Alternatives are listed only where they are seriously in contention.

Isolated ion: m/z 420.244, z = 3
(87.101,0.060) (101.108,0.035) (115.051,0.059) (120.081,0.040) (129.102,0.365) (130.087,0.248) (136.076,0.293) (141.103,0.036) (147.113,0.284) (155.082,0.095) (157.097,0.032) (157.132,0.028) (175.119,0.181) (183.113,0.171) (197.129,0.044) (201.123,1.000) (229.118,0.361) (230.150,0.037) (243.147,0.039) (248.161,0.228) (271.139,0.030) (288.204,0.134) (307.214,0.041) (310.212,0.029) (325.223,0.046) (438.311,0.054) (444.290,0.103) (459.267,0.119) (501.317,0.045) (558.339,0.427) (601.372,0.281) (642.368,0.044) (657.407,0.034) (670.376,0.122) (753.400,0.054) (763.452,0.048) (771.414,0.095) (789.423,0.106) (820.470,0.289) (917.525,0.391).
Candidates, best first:
* IDLPGYRPVTK | 80%
* VELPGYRPVTK | 20%
Annotated peaks, taking the likeliest candidate:
  147.11 y1
  248.16 y2
  444.29 y4
  763.45 y6
  820.47 y7
  917.53 y8
  459.27 y8 2+
  229.12 b2
  129.10 y1-H2O
  130.09 y1-NH3
  230.15 y2-H2O
  201.12 a2
  155.08 internal PG
  197.13 internal PV
  101.11 imm K
  136.08 imm Y

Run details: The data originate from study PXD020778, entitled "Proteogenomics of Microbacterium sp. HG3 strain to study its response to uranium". The sample material stems from Microbacterium sp. Recorded for this sample: strain: HG3. The sample was digested using trypsin. These spectra were measured on Q Exactive HF.